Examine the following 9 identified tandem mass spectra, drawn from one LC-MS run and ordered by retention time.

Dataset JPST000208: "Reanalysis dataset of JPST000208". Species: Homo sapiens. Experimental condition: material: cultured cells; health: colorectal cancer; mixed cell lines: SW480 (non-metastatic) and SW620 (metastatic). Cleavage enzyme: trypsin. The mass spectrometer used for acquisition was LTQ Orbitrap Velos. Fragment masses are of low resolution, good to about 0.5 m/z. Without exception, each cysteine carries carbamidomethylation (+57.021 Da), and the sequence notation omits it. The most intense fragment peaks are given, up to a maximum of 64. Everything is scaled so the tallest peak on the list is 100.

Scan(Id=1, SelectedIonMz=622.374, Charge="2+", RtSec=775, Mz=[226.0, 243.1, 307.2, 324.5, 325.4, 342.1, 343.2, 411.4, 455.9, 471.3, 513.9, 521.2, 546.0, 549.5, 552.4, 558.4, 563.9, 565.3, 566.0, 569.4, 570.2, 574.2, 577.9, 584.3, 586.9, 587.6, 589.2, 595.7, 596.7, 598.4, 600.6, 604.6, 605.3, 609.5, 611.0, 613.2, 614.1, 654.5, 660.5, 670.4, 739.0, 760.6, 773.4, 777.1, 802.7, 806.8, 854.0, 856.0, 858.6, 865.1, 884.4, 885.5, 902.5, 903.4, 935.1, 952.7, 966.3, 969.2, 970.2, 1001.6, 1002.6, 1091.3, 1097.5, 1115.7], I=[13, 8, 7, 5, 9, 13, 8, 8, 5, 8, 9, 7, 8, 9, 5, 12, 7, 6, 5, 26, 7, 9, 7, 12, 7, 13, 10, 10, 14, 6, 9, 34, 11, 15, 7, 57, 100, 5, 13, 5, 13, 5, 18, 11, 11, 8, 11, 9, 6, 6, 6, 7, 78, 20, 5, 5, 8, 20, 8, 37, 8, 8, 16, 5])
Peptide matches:
* NKVEISNAIKK (very high)
Protein's organism: Homo sapiens; Precursor neutral mass: 1242.733 Da
Ions assigned: b2-NH3 = 226.0, b2 = 243.1, b3 = 342.1, b4 = 471.3, b10 2+ = 549.5, y10 2+ = 565.3, b5 = 584.3, prec-H2O 2+ = 613.2, y6 = 660.5, y7 = 773.4, y8-H2O = 884.4, y8-NH3 = 885.5, y8 = 902.5, y8 13C = 903.4, y9 = 1001.6, y9 13C = 1002.6, b10 = 1097.5

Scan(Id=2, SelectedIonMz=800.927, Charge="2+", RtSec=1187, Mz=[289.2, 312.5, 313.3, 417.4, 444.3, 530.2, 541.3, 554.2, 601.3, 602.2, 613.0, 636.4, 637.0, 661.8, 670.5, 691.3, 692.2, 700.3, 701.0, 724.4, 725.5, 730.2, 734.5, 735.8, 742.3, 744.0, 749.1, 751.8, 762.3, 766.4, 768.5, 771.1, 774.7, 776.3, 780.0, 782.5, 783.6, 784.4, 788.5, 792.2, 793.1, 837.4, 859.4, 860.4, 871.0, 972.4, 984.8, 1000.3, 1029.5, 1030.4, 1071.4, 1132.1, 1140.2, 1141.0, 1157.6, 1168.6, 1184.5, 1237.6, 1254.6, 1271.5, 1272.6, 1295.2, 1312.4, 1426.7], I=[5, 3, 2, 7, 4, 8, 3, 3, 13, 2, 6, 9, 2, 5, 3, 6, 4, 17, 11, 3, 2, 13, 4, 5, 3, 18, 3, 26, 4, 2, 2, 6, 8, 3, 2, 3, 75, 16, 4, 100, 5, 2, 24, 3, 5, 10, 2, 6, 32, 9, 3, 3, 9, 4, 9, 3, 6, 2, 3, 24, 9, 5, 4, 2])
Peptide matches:
* NSKNQGIEEALKNR (very high)
Protein's organism: Homo sapiens; Precursor neutral mass: 1599.839 Da
Ions assigned: y2 = 289.2, y4 = 530.2, b5-H2O = 554.2, y5 = 601.3, y5 13C = 602.2, y11 2+ = 636.4, y12 2+ = 700.3, b7-H2O = 724.4, y6 = 730.2, b7 = 742.3, y13 2+ = 744.0, prec-H2O 2+ = 792.2, y7 = 859.4, y7 13C = 860.4, y8 = 972.4, b9 = 1000.3, y9 = 1029.5, y9 13C = 1030.4, b10 = 1071.4, y10 = 1157.6, b11 = 1184.5, y11-NH3 = 1254.6, y11 = 1271.5, y11 13C = 1272.6, b13 = 1426.7

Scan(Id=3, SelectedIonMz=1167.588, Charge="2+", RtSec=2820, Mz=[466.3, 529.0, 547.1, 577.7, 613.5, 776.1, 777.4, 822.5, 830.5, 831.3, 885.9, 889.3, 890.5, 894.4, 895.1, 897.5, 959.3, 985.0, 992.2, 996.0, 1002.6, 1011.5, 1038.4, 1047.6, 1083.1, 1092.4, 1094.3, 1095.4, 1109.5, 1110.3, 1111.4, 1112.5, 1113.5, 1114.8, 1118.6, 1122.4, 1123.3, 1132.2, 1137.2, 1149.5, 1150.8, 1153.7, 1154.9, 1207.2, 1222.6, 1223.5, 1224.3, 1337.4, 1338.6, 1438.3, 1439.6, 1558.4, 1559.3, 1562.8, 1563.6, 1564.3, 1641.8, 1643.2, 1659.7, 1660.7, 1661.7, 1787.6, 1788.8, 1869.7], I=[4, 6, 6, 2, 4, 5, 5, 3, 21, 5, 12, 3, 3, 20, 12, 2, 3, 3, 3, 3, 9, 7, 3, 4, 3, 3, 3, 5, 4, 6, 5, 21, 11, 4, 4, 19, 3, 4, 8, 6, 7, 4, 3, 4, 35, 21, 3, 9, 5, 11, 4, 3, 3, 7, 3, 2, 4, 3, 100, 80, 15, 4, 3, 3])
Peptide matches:
* VCASEKPPKDLGYIYFYQR (very high)
Protein's organism: Homo sapiens; Precursor neutral mass: 2333.161 Da
Ions assigned: y3 = 466.3, b5 = 547.1, y5 = 776.1, y13 2+ = 830.5, y14-H2O 2+ or y14-NH3 2+ = 885.9, y6 = 889.3, y14 2+ = 894.4, y16 2+ = 1002.6, y8-NH3 = 1092.4, b10-H2O = 1094.3, b10-NH3 = 1095.4, y8 = 1109.5, b10 = 1112.5, b10 13C = 1113.5, y9 = 1222.6, y9 13C = 1223.5, y10 = 1337.4, y12 = 1562.8, y13-H2O = 1641.8, y13 = 1659.7, y13 13C = 1660.7

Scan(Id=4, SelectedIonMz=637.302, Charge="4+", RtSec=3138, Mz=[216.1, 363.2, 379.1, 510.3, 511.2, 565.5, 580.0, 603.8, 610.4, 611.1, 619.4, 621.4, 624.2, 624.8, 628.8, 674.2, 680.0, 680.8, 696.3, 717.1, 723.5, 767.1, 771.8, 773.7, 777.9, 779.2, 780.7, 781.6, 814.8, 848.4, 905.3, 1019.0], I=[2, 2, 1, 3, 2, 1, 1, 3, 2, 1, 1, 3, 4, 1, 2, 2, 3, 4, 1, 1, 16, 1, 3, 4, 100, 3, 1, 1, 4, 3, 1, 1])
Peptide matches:
* SQYEVMAEQNRKDAEAWFTSR (high)
Protein's organism: Homo sapiens; Precursor neutral mass: 2545.179 Da
Ions assigned: y4 = 510.3, y15 3+ = 603.8, y18 3+ = 723.5, y19 3+ = 777.9

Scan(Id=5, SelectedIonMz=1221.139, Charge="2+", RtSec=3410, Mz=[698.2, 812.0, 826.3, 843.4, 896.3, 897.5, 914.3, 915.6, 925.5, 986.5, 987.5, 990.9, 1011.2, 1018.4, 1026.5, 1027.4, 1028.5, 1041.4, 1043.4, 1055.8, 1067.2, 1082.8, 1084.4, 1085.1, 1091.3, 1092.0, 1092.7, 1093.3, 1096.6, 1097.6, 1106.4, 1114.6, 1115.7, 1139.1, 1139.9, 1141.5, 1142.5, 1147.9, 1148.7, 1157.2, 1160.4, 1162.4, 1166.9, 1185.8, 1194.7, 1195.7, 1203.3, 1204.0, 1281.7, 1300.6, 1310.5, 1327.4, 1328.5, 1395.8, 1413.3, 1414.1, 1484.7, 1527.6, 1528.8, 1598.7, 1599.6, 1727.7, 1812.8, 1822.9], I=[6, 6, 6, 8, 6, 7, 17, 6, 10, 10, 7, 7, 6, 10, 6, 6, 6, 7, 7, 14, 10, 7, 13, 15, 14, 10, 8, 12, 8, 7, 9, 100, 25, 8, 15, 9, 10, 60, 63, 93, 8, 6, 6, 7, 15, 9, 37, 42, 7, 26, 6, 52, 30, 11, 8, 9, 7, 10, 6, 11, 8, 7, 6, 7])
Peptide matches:
* KQCANLQNAIADAEQRGELALK (very high)
Protein's organism: Homo sapiens; Precursor neutral mass: 2440.263 Da
Ions assigned: b6-NH3 = 698.2, b7-NH3 = 826.3, b7 = 843.4, y8-H2O = 896.3, y8 = 914.3, b9-NH3 = 1011.2, y9-NH3 = 1026.5, b9 = 1028.5, y9 = 1043.4, y20 2+ = 1093.3, y10-H2O = 1096.6, y10-H2O 13C = 1097.6, y10 = 1114.6, y10 13C = 1115.7, b10 = 1141.5, b21 2+ or y21-H2O 2+ = 1147.9, y21 2+ = 1157.2, y12 = 1300.6, b12-NH3 = 1310.5, b12 = 1327.4, b12 13C = 1328.5, y14 = 1484.7, b14 = 1527.6, y15 = 1598.7, y15 13C = 1599.6, y17-NH3 = 1822.9

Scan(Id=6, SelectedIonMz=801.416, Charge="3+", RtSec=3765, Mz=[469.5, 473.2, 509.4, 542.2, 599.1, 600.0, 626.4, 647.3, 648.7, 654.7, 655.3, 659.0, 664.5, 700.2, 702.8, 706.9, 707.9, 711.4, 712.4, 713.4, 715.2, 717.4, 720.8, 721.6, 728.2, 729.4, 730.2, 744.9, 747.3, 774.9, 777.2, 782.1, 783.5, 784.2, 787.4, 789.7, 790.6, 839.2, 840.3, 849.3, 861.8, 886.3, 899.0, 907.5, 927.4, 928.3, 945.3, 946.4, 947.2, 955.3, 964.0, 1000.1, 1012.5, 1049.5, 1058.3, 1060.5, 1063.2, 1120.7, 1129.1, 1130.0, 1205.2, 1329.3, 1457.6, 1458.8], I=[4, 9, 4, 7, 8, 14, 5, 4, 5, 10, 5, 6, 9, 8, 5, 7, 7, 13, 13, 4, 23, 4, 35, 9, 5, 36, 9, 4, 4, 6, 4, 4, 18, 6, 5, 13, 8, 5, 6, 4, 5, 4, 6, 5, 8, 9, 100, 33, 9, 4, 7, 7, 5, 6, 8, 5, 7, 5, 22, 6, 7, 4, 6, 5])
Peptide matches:
* (-17.03)-QLSENRKPFNFLPMQINTNK (high)
Protein's organism: Homo sapiens; Precursor neutral mass: 2401.226 Da
Ions assigned: y8 2+ = 473.2, b9 2+ = 542.2, b10 2+ = 599.1, y16 3+ = 654.7, y6-NH3 = 700.2, b12 2+ = 729.4, b7 = 839.2, b15 2+ = 907.5, y8-H2O = 927.4, y8-NH3 = 928.3, y8 = 945.3, y8 13C = 946.4, b16 2+ = 964.0, y9 = 1058.3, b12 = 1457.6, b12 13C = 1458.8

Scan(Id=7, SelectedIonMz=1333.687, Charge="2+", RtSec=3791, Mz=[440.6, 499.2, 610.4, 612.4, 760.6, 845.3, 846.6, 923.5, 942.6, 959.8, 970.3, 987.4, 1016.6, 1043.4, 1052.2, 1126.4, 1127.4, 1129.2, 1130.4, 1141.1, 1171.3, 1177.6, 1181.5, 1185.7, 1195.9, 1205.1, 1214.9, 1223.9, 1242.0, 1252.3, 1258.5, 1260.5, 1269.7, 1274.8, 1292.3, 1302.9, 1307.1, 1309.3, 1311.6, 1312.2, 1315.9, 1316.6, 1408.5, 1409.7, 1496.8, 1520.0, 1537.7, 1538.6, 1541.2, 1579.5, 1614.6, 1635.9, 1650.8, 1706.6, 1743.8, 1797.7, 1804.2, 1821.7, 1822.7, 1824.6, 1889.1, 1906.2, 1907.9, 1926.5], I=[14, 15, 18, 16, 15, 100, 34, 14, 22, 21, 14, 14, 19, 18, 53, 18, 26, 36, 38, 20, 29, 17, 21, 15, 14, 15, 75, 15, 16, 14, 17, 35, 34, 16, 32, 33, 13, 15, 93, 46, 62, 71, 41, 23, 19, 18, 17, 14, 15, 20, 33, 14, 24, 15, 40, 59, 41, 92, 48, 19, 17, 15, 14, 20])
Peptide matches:
* KLQQELEFLEVQEEYIKDEQK (very high)
Protein's organism: Homo sapiens; Precursor neutral mass: 2665.359 Da
Ions assigned: y7 = 923.5, y8 = 1052.2, b9 = 1129.2, y9 = 1181.5, b10 = 1258.5, b20 2+ or y20-H2O 2+ = 1260.5, y20 2+ = 1269.7, y10 = 1309.3, y11 = 1408.5, y11 13C = 1409.7, y12 = 1537.7, y12 13C = 1538.6, b13 = 1614.6, y13 = 1650.8, b14 = 1743.8, y14 = 1797.7

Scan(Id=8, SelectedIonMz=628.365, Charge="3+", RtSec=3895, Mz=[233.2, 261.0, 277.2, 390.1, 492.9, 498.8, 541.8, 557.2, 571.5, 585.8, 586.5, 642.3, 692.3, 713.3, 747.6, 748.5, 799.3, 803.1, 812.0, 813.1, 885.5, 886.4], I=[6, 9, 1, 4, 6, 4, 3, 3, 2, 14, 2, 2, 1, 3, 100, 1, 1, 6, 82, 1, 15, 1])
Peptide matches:
* IFEPILGEGRAEAVLLR (very high)
Protein's organism: Homo sapiens; Precursor neutral mass: 1882.073 Da
Ions assigned: a2 = 233.2, b2 = 261.0, b3 = 390.1, y14 3+ = 498.8, y15 3+ = 541.8, y5 = 571.5, y11 2+ = 585.8, y12 2+ = 642.3, b6 = 713.3, y14 2+ = 747.6, y15-H2O 2+ = 803.1, y15 2+ = 812.0, y16 2+ = 885.5

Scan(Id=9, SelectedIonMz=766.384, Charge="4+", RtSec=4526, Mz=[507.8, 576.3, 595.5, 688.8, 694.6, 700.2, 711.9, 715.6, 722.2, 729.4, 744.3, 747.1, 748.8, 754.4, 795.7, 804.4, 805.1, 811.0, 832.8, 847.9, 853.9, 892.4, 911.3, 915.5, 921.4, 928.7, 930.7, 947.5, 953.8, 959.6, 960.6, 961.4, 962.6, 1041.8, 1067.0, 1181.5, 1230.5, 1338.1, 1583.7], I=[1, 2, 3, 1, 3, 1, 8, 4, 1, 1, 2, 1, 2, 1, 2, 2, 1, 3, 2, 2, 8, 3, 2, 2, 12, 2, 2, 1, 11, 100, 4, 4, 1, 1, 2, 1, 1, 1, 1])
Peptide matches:
* SVDSDEEPAPDKQGSPELCLLSLVHLAR (high)
Protein's organism: Homo sapiens; Precursor neutral mass: 3061.507 Da
Ions assigned: y5 = 595.5, y19 3+ = 711.9, b7-H2O = 744.3, y22 3+ = 811.0, y23 3+ = 853.9, y24 3+ = 892.4, y25 3+ = 921.4, b9 = 930.7, y26-H2O 3+ = 953.8, y26 3+ = 959.6